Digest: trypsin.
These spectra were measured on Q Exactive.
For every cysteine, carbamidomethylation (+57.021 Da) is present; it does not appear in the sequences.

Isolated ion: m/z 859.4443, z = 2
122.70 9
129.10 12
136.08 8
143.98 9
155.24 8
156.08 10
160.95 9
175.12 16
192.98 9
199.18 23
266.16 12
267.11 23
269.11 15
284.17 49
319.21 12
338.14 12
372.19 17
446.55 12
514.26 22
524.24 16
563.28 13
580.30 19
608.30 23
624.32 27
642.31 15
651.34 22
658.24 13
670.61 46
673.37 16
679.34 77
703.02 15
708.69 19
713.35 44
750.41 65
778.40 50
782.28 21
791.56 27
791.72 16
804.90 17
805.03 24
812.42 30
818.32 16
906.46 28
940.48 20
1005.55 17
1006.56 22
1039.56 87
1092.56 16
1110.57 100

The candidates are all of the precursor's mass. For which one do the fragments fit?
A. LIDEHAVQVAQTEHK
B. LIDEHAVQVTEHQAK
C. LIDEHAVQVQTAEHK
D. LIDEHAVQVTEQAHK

A, peptide LIDEHAVQVAQTEHK. Matched ions (b and y): 13 for A, 10 for B, 11 for C and 11 for D.

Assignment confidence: secure
Peak assignments: y(1)-H2O+ 129.10 | a(2)+ 199.18 | y(2)-H2O+ 266.16 | EH internal 267.11 | y(2)+ 284.17 | EHA internal 338.14 | y(4)+ 514.26 | a(5)+ 580.30 | b(5)+ 608.30 | y(11)++ 624.32 | y(5)+ 642.31 | a(6)+ 651.34 | b(6)+ 679.34 | y(6)+ 713.35 | a(7)+ 750.41 | b(7)+ 778.40 | y(7)+ 812.42 | b(8)+ 906.46 | y(8)+ 940.48 | b(9)+ 1005.55 | y(9)+ 1039.56 | y(10)-H2O+ 1092.56 | y(10)+ 1110.57